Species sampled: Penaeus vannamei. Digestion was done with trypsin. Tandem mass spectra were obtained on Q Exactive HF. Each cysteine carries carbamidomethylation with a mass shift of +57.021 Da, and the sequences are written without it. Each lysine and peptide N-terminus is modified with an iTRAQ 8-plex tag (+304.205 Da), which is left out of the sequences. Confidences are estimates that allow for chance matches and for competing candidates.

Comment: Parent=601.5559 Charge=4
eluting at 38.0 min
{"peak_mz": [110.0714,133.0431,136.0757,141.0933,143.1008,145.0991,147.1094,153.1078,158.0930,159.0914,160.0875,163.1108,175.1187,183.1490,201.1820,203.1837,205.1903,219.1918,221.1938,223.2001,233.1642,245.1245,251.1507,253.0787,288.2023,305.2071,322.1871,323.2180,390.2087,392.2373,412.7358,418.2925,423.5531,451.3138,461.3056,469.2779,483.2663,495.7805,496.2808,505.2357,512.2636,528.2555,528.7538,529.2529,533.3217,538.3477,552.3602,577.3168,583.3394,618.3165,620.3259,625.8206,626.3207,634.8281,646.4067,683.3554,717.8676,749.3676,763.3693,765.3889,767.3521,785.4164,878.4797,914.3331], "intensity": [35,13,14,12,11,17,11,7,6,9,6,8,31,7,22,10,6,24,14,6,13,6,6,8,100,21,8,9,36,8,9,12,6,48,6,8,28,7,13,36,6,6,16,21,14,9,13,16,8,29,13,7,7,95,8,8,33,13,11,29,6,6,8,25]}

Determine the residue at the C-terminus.
The residue is arginine (R).

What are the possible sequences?
* RPHEITDDPCLFIDGASR, 99%

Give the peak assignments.
175.1187 → y1
390.2087 → y4
505.2357 → y5
618.3165 → y6
765.3889 → y7
878.4797 → y8
412.7358 → b4^2+
469.2779 → b5^2+
577.3168 → b7^2+
634.8281 → b8^2+
423.5531 → b8^3+
683.3554 → b9^2+
763.3693 → b10^2+
158.0930 → y1-17
245.1245 → y2-17
625.8206 → b8-18^2+
626.3207 → b8-17^2+
110.0714 → immonium H
133.0431 → immonium C(cam)